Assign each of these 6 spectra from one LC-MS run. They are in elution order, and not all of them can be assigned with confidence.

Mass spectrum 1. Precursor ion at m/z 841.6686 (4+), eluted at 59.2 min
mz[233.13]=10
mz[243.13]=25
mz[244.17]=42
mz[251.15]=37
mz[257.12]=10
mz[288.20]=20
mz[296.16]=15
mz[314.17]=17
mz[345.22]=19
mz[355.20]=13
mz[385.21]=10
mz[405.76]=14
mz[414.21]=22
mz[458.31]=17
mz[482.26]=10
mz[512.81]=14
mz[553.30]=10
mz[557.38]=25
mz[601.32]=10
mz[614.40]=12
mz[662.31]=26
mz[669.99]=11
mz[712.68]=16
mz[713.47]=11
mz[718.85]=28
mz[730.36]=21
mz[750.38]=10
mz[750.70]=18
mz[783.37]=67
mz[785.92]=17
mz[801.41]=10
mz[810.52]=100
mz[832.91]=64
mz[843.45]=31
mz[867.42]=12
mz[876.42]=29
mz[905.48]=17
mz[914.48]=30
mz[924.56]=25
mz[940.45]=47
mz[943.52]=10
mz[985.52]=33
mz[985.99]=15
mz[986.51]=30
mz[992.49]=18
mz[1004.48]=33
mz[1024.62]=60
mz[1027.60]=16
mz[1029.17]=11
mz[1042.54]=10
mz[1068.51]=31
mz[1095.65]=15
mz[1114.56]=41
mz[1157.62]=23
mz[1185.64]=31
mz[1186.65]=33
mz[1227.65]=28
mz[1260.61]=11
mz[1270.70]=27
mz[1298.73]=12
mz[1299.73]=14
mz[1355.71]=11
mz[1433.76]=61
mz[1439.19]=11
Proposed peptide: RFDRVEASSM[+15.9949]GALEVSQQQLEAALEDLEPK as its M+1 isotope
Match confidence: high
Formula: C142H232N40O52S
Measured neutral mass: 3362.645 Da (M+1 peak)
Assignments: 244.17 y2, 601.32 y5, 730.36 y6, 843.45 y7, 914.48 y8, 985.52 y9, 1114.56 y10, 1227.65 y11, 1355.71 y12, 662.31 b12^2, 718.85 b13^2, 783.37 b14^2, 832.91 b15^2, 876.42 b16^2, 940.45 b17^2, 1004.48 b18^2, 669.99 b18^3, 1068.51 b19^2, 712.68 b19^3, 750.38 b20^3, 1260.61 b23^2, 1439.19 b26^2, 355.20 y3-H2O, 867.42 b16-H2O^2, 243.13 internal-LE, 257.12 internal-QQ, 296.16 internal-ALE-H2O, 314.17 internal-ALE, 385.21 internal-LEAA, 750.70 b20^3 iso1

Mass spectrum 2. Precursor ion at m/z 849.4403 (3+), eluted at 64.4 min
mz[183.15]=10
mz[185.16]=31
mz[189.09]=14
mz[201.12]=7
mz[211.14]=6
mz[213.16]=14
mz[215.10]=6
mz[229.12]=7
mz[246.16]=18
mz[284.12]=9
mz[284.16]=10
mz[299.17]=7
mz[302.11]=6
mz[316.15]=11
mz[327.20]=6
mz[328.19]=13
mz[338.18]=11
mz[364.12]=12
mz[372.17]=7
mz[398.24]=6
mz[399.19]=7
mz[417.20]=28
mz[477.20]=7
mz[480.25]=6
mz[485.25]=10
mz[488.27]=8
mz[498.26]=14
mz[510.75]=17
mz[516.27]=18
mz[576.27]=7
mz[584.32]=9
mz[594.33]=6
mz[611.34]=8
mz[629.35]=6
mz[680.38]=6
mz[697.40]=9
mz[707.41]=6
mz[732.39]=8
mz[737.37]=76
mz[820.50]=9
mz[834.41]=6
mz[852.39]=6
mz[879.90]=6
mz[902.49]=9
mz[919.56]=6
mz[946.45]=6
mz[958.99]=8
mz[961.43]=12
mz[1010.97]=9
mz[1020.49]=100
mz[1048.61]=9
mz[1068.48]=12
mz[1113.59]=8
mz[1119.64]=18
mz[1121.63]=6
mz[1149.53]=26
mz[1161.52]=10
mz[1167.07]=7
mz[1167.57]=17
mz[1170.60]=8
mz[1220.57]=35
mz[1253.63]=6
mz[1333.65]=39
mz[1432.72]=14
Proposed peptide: TSLDVIWANLVLAEPADPAAHDAR as its M+1 isotope
Match confidence: high
Formula: C113H177N31O36
Measured neutral mass: 2545.299 Da (M+1 peak)
Assignments: 246.16 y2, 737.37 y7, 852.39 y8, 1020.49 y10, 510.75 y10^2, 1149.53 y11, 1220.57 y12, 1333.65 y13, 1432.72 y14, 958.99 y18^2, 189.09 b2, 417.20 b4, 516.27 b5, 629.35 b6, 1113.59 b10, 1170.60 y22-NH3^2, 284.16 b3-H2O, 399.19 b4-H2O, 498.26 b5-H2O, 611.34 b6-H2O, 488.27 a5, 185.16 internal-VI-CO, 201.12 internal-SL, 213.16 internal-VI, 215.10 internal-DV, 229.12 internal-LD, 284.12 internal-PAD, 299.17 internal-ANL, 316.15 internal-SLD, 327.20 internal-NLV, 328.19 internal-LDV, 372.17 internal-WAN, 398.24 internal-ANLV, 485.25 internal-IWAN

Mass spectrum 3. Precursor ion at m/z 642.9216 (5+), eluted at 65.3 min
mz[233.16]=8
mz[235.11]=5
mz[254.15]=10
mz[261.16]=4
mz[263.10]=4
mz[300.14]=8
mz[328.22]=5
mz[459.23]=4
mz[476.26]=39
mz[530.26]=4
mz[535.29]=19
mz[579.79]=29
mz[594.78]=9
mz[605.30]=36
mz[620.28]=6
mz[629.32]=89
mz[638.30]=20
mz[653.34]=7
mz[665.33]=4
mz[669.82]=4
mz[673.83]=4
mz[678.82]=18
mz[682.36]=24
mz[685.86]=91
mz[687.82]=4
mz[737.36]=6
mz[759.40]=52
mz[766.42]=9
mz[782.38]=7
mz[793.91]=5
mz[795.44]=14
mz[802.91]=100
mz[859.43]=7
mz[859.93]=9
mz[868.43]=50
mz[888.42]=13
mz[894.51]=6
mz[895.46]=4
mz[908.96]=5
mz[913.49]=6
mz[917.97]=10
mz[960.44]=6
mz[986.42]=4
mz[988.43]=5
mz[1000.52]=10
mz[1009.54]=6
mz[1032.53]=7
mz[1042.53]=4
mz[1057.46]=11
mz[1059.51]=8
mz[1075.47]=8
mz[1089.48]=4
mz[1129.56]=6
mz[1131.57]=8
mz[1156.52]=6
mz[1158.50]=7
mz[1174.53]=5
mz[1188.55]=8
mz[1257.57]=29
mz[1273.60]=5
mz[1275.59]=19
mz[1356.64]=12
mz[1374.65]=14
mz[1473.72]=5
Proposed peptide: VTAFDSTHTVESVVMSFIVNRPADEPGFR as its M+2 isotope
Match confidence: high
Formula: C142H218N38O45S
Measured neutral mass: 3209.572 Da (M+2 peak)
Assignments: 476.26 y4, 605.30 y5, 888.42 y8, 579.79 y10^2, 629.32 y11^2, 685.86 y12^2, 759.40 y13^2, 802.91 y14^2, 868.43 y15^2, 917.97 y16^2, 960.44 b9, 1059.51 b10, 530.26 b10^2, 1188.55 b11, 594.78 b11^2, 1275.59 b12, 638.30 b12^2, 1374.65 b13, 1473.72 b14, 737.36 b14^2, 459.23 y4-NH3, 793.91 y14-H2O^2, 859.43 y15-H2O^2, 859.93 y15-NH3^2, 908.96 y16-H2O^2, 254.15 b3-H2O, 1257.57 b12-H2O, 1356.64 b13-H2O, 678.82 b13-H2O^2, 233.16 internal-FI-CO, 235.11 internal-SF, 261.16 internal-FI, 263.10 internal-FD

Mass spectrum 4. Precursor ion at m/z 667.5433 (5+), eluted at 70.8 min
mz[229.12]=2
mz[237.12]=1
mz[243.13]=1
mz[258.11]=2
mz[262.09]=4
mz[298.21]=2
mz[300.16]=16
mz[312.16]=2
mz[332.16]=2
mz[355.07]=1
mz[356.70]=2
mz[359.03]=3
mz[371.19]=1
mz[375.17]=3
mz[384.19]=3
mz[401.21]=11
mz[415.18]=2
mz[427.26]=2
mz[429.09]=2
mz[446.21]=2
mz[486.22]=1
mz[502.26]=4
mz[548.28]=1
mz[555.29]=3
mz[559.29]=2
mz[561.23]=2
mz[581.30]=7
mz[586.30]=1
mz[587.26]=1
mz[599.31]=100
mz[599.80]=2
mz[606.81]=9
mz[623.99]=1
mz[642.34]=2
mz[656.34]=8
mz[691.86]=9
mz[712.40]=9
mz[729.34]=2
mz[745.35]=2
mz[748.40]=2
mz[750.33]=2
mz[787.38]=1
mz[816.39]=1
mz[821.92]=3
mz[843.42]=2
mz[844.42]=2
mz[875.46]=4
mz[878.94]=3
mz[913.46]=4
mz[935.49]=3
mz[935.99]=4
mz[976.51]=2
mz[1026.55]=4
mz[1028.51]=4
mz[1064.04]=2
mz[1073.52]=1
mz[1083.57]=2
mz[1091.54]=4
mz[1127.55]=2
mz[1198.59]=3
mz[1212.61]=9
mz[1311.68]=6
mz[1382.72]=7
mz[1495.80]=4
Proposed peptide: LALEGDKGELGEVAIM[+15.9949]NLADALDTYIPTPER as its M+3 isotope
Match confidence: high
Formula: C145H236N36O51S
Measured neutral mass: 3332.680 Da (M+3 peak)
Assignments: 401.21 y3, 502.26 y4, 300.16 y5^2, 712.40 y6, 356.70 y6^2, 875.46 y7, 976.51 y8, 1091.54 y9, 298.21 b3, 427.26 b4, 913.46 b9, 1026.55 b10, 1083.57 b11, 1212.61 b12, 606.81 b12^2, 1311.68 b13, 656.34 b13^2, 1382.72 b14, 691.86 b14^2, 1495.80 b15, 748.40 b15^2, 821.92 b16^2, 878.94 b17^2, 935.49 b18^2, 1028.51 b20^2, 1064.04 b21^2, 384.19 y3-NH3, 1073.52 y9-H2O, 229.12 internal-EV, 243.13 internal-LE, 258.11 internal-ADA, 262.09 internal-M[+15.9949]N, 332.16 internal-AIM[+15.9949], 371.19 internal-ALEG, 375.17 internal-IM[+15.9949]N, 415.18 internal-LEGD, 446.21 internal-AIM[+15.9949]N, 935.99 b18^2 iso1

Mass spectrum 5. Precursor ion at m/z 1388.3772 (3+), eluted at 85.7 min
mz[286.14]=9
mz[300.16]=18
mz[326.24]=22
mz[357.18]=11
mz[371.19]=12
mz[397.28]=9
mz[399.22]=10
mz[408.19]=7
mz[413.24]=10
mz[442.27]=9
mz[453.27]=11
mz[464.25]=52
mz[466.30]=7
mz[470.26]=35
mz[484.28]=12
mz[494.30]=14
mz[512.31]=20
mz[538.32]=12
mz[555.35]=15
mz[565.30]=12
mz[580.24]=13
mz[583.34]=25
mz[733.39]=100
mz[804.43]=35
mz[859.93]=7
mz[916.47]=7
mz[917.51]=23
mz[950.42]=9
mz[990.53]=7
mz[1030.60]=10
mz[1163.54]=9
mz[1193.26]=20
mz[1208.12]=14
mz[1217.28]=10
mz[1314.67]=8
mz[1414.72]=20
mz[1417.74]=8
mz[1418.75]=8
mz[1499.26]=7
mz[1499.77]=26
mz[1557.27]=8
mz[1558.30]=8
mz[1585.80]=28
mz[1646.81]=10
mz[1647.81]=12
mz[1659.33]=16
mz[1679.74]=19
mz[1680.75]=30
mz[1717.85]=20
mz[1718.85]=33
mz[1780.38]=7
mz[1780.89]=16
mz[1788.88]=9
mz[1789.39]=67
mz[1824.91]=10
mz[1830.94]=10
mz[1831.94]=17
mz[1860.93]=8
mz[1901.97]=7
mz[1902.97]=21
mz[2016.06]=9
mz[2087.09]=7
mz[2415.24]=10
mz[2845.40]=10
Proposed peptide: LPEGKPAANGEVALAAVDQALLELMPN[+0.9840]TSWDLLDAMLQR as its M+1 isotope
Match confidence: very low
Alternative assignments: LPEGKPAANGEVALAAVDQALLELMPNTSWDLLDAMLQ[+0.9840]R as its M+1 isotope (very low)
Measured neutral mass: 4162.110 Da (M+1 peak)
Assignments for the leading candidate: 1418.75 b15, 1831.94 b19, 916.47 b19^2, 1902.97 b20, 2016.06 b21, 399.22 y3-NH3

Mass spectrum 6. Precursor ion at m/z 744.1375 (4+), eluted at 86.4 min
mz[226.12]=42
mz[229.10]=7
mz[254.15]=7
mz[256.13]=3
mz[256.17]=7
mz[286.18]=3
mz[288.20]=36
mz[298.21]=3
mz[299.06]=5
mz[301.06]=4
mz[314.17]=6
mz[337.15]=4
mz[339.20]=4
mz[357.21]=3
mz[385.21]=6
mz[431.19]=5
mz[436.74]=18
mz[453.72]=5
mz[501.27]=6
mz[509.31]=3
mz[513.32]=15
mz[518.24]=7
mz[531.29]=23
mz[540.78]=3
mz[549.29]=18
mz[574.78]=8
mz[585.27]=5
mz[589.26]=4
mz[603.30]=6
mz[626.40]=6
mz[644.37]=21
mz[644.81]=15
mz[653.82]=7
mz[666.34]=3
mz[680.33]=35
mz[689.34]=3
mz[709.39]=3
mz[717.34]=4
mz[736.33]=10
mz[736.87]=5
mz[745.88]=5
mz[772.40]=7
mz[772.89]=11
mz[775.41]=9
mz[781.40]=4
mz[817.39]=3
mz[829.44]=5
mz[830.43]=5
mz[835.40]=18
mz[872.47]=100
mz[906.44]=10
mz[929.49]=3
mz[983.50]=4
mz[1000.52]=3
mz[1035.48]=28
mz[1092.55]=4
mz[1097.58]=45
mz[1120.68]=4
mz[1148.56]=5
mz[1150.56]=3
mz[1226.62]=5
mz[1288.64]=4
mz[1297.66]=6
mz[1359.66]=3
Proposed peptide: SPAFDAFVAELGTALALAEPQPMLGADIR as its M+2 isotope
Match confidence: high
Formula: C134H211N33O41S
Measured neutral mass: 2972.521 Da (M+2 peak)
Assignments: 288.20 y2, 531.29 y5, 644.37 y6, 775.41 y7, 872.47 y8, 436.74 y8^2, 1000.52 y9, 1097.58 y10, 549.29 y10^2, 1226.62 y11, 1297.66 y12, 256.13 b3, 589.26 b6, 736.33 b7, 835.40 b8, 906.44 b9, 1035.48 b10, 1148.56 b11, 983.50 y9-NH3, 540.78 y10-NH3^2, 817.39 b8-H2O, 1359.66 b14-H2O, 226.12 internal-PQ, 229.10 internal-PM, 256.17 internal-ALA, 286.18 internal-TAL, 298.21 internal-LAL, 314.17 internal-AEL, 357.21 internal-TALA, 385.21 internal-ALAE, 431.19 internal-PAFD, 585.27 internal-PMLGAD

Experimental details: The material is from Cupriavidus necator H16. The sample: strain: H16 (DSM 428); genome: GCA_000009285.2; material: whole cells; setting: chemostat steady state; medium: minimal medium, ammonium limitation (fructose carbon source); dilution rate: 0.25 per hour. Enzymatic digestion was performed using trypsin. Instrument used: Q Exactive HF. Fragmentation used: HCD.